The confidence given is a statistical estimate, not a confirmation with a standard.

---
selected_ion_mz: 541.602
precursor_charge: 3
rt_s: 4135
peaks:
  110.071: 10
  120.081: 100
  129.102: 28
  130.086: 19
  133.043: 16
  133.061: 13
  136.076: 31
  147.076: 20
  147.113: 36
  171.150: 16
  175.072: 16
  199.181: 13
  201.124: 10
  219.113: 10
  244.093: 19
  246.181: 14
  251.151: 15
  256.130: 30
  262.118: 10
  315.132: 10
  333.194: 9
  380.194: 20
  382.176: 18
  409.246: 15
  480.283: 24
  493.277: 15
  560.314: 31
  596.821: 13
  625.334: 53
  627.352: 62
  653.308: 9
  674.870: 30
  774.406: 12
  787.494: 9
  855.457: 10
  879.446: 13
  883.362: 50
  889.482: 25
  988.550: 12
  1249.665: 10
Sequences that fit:
* LHEIC[Carbamidomethyl]DDIFAYVK | very strong, 99%
PTMs: carbamidomethylation on C5; Chemical formula: C74H111N17O22S; Matched intensity: 57%; Source protein: Bromodomain adjacent to zinc finger domain protein 1A (Baz1a, O88379); Residues: 101-113; Taxon: Mus musculus
Identified fragments: 110.071 immonium H, 120.081 immonium F, 129.102 y1-H2O, 130.086 y1-NH3, 133.043 immonium C(cam), 136.076 immonium Y, 147.113 y1, 219.113 int FA, 246.181 y2, 251.151 b2, 380.194 b3, 382.176 int FAY, 409.246 y3, 480.283 y4, 493.277 b4, 627.352 y5, 653.308 b5, 855.457 y7, 883.362 b7

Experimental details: The sample was obtained from Mus musculus. Conditions of this sample: material: primary myoblasts; genotype: floxed control (Tnf flox); time: 2 days differentiation; extract: nuclear protein fraction. Digestion enzyme: trypsin. The spectra come from Orbitrap Exploris 480, and fragmentation was by HCD.